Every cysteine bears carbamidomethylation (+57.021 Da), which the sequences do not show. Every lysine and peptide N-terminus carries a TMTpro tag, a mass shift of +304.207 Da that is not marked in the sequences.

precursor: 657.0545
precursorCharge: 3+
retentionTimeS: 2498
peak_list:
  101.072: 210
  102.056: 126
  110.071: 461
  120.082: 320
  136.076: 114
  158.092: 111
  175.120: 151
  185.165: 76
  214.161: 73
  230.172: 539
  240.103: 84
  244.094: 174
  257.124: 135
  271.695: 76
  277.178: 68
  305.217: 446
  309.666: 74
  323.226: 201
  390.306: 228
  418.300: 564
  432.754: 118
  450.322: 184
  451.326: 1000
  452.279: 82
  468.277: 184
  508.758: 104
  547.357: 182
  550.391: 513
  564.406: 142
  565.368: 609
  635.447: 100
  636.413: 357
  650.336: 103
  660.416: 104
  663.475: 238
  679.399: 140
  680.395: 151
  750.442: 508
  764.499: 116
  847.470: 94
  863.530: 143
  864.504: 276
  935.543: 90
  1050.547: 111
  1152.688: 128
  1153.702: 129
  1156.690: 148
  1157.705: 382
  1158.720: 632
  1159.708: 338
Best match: IFANNADQQLVK 99%
Elemental formula: C76[13C]14H147N19[15N]4O25
Calculated mass: 1968.1290 Da
Mass error: +6.5 ppm
Explained intensity: 52%
Backbone bonds with an ion: 10 of 11
Protein's organism: Mus musculus
Neutral mass: 1968.142 Da
Residues whose order the peaks leave open: none
Peaks accounted for:
101.072 → Q immonium
120.082 → F immonium
244.094 → DQ internal
257.124 → QQ internal
305.217 → whole tag
390.306 → a1
418.300 → b1
451.326 → y1
547.357 → b2-H2O
550.391 → y2
565.368 → b2
636.413 → b3
663.475 → y3
750.442 → b4
847.470 → b5-NH3
864.504 → b5
935.543 → b6
1050.547 → b7

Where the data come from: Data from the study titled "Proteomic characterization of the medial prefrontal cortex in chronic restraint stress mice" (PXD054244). The biological material was derived from Mus musculus. Experimental condition: material: medial prefrontal cortex. Enzyme: trypsin. Spectra were acquired on Orbitrap Fusion Lumos.